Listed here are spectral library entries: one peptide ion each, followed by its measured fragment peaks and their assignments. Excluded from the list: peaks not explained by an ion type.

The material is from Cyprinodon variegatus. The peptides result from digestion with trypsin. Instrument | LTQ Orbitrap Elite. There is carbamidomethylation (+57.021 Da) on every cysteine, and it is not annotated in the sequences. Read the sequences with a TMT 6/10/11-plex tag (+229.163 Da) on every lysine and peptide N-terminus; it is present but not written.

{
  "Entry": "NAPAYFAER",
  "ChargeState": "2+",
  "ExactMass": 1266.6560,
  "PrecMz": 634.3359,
  "mzs": [102.06, 112.09, 120.08, 136.08, 158.09, 175.12, 230.17, 240.14, 304.16, 316.22, 332.16, 344.21, 358.17, 375.20, 382.18, 387.26, 415.25, 479.23, 505.24, 522.27, 550.27, 555.34, 583.34, 685.34, 718.41, 746.40, 756.37, 836.39, 853.42, 893.47, 924.46, 1267.66],
  "intensities": [0.07, 0.12, 0.54, 0.51, 0.15, 0.72, 1.00, 0.07, 0.12, 0.21, 0.30, 0.92, 0.08, 0.15, 0.08, 0.30, 0.47, 0.08, 0.09, 0.16, 0.09, 0.19, 0.74, 0.13, 0.20, 0.55, 0.11, 0.11, 0.50, 0.16, 0.27, 0.59],
  "ion": ["imm E", "imm R-NH3", "imm F", "imm Y", "y1-NH3", "y1", "whole tag", "internal-APA", "y2", "a1", "internal-PAY", "b1", "y3-NH3", "y3", "internal-AYF", "a2", "b2", "internal-PAYF", "y4-NH3", "y4", "internal-PAYFA", "a4", "b4", "y5", "a5", "b5", "y6", "y7-NH3", "y7", "b6", "y8", "p"]
}
P(correct): 99%

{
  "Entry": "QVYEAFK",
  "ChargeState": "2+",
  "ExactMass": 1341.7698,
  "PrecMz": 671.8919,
  "mzs": [120.08, 136.08, 230.17, 330.23, 358.23, 364.15, 376.28, 392.18, 429.30, 457.30, 523.34, 592.37, 594.38, 620.36, 705.42, 721.41, 723.42, 749.40, 792.45, 820.44, 886.49, 939.51, 967.51, 985.56, 1342.78],
  "intensities": [0.02, 0.04, 1.00, 0.35, 0.62, 0.03, 0.21, 0.04, 0.13, 0.28, 0.15, 0.04, 0.19, 0.16, 0.03, 0.09, 0.12, 0.28, 0.03, 0.13, 0.17, 0.02, 0.03, 0.09, 0.16],
  "ion": ["imm F", "imm Y", "whole tag", "a1", "b1", "internal-YEA", "y1", "internal-VYE", "a2", "b2", "y2", "a3", "y3", "b3", "y4-H2O", "a4", "y4", "b4", "a5", "b5", "y5", "a6", "b6", "y6", "p"]
}
P(correct): 99%

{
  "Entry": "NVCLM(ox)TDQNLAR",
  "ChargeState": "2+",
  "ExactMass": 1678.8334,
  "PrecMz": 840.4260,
  "mzs": [175.12, 229.13, 230.17, 316.22, 344.21, 415.28, 443.28, 601.34, 603.31, 716.37, 1173.57],
  "intensities": [0.43, 0.10, 0.90, 0.29, 0.67, 0.26, 0.46, 1.00, 0.42, 0.52, 0.21],
  "ion": ["y1", "y2-NH3", "whole tag", "a1", "b1", "a2", "b2", "y5", "b3", "y6", "y10-CH4SO"]
}
P(correct): 99%

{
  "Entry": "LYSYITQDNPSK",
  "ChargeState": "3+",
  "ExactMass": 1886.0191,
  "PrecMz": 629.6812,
  "mzs": [101.07, 136.08, 212.10, 215.14, 230.11, 230.17, 244.09, 280.68, 315.26, 343.25, 345.14, 376.28, 463.31, 478.32, 506.32, 560.36, 565.36, 575.34, 593.35, 657.38, 674.40, 728.42, 738.40, 756.41, 789.43, 841.51, 869.49, 970.54],
  "intensities": [0.08, 0.37, 0.05, 0.05, 0.11, 0.75, 0.08, 0.16, 0.14, 0.33, 0.07, 0.35, 0.57, 0.08, 0.42, 0.63, 0.10, 0.13, 1.00, 0.05, 0.16, 0.50, 0.13, 0.91, 0.11, 0.09, 0.30, 0.06],
  "ion": ["imm Q", "imm Y", "internal-NP", "internal-IT", "internal-TQ", "whole tag", "internal-QD", "y3++", "a1", "b1", "internal-TQD", "y1", "y2", "a2", "b2", "y3", "a3", "b3-H2O", "b3", "y4-NH3", "y4", "a4", "b4-H2O", "b4", "y5", "a5", "b5", "b6"]
}
P(correct): 99%

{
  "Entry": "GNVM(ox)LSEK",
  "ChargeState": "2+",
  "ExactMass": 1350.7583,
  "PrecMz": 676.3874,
  "mzs": [230.17, 259.20, 287.19, 373.24, 376.28, 401.23, 472.31, 500.30, 505.32, 583.34, 592.35, 696.43, 705.43, 783.45, 788.47, 887.54, 912.49],
  "intensities": [1.00, 0.06, 0.13, 0.18, 0.27, 0.22, 0.82, 0.19, 0.10, 0.24, 0.21, 0.09, 0.21, 0.05, 0.26, 0.07, 0.09],
  "ion": ["whole tag", "a1", "b1", "a2", "y1", "b2", "a3", "b3", "y2", "b4-CH4SO", "y3", "b5-CH4SO", "y4", "b6-CH4SO", "y5-CH4SO", "y6-CH4SO", "b7-CH4SO"]
}
P(correct): 99%